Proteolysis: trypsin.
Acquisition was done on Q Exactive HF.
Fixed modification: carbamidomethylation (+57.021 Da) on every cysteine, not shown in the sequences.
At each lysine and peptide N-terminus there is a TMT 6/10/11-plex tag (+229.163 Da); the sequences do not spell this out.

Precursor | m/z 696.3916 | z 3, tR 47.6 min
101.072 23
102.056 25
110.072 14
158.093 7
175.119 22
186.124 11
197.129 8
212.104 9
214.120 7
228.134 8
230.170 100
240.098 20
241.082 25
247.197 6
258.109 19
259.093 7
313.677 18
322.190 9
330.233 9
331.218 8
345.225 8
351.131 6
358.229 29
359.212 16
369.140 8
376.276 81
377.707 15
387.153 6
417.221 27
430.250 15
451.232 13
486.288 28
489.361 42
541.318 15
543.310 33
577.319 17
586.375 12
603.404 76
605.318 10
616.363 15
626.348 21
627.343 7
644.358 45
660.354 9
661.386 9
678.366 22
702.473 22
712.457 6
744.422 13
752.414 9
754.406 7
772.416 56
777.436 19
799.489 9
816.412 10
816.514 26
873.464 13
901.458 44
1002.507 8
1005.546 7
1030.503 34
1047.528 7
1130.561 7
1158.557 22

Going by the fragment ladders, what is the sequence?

The precursor's neutral mass is 2086.153 Da, given m/z 696.3916 and charge 3+.

y series, reading in from the C-terminus, initial value water plus a proton (19.018):
y1 376.276: +357.258 = K(+229.16)
y2 489.361: +113.085 = L/I
y3 603.404: +114.043 = N
y4 702.473: +99.069 = V
y5 816.514: +114.041 = N
Last y ion to MH+: 1270.65 = an open gap

b ions read from the N-terminal end; the starting point is a proton (1.007):
b1 358.229: +357.222 = Q with the terminal +229.16
b2 486.288: +128.059 = Q
b3 543.310: +57.022 = G
b4 644.358: +101.048 = T
b5 772.416: +128.058 = Q
b6 901.458: +129.042 = E
b7 1030.503: +129.045 = E
b8 1158.557: +128.054 = Q

The complement of y 816.514 lies 113.10 from b 1158.557: L/I

matched_peptide = QQGTQEEQLNVNLK; calculated_mass = 2086.142 Da. The ladders do not distinguish L from I.

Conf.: confident
Annotation: 376.28 = y1, 489.36 = y2, 603.40 = y3, 702.47 = y4, 816.51 = y5, 577.32 = y13 3+, 358.23 = b1, 486.29 = b2, 543.31 = b3, 644.36 = b4, 772.42 = b5, 901.46 = b6, 1030.50 = b7, 1158.56 = b8, 586.38 = y3-NH3, 799.49 = y5-NH3, 626.35 = b4-H2O, 754.41 = b5-H2O, 330.23 = a1, 616.36 = a4, 744.42 = a5, 873.46 = a6, 1002.51 = a7, 1130.56 = a8, 186.12 = int NV-CO, 214.12 = int NV, 228.13 = int LN, 240.10 = int QE-H2O, 241.08 = int EE-H2O, 258.11 = int QE, 259.09 = int EE, 369.14 = int QEE-H2O, 387.15 = int QEE, 101.07 = immonium Q, 102.06 = immonium E, 230.17 = whole tag